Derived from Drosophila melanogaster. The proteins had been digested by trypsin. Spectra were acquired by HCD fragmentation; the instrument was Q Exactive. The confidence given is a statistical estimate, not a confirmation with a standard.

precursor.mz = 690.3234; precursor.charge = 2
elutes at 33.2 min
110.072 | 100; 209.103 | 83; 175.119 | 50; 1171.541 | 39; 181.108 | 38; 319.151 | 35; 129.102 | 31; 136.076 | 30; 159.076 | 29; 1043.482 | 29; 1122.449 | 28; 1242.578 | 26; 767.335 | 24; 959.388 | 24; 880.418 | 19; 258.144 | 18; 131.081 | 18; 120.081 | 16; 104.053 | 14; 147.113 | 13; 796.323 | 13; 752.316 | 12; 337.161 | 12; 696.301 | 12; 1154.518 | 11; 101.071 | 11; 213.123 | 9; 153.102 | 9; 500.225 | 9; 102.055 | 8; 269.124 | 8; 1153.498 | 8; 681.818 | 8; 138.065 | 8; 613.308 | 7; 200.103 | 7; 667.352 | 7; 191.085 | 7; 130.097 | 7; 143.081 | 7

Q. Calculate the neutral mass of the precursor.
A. First m/z − 1.00728, then × 2: 1378.632 Da.

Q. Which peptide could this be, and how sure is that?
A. HAQYLASTSMDR (prob. 99%)

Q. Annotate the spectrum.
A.
- 101.071: imm. Q
- 104.053: imm. M
- 110.072: imm. H
- 131.081: AS-CO internal
- 136.076: imm. Y
- 159.076: AS internal
- 175.119: y1
- 181.108: a2
- 200.103: AQ internal
- 209.103: b2
- 319.151: b3-H2O
- 337.161: b3
- 500.225: b4
- 613.308: b5
- 696.301: y6
- 767.335: y7
- 880.418: y8
- 1043.482: y9
- 1154.518: y10-NH3
- 1171.541: y10
- 1242.578: y11

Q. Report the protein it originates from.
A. Pre-mRNA-processing factor 19 (Prp19, Q7KLW9), residues 486 to 497.

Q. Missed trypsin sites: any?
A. There are none.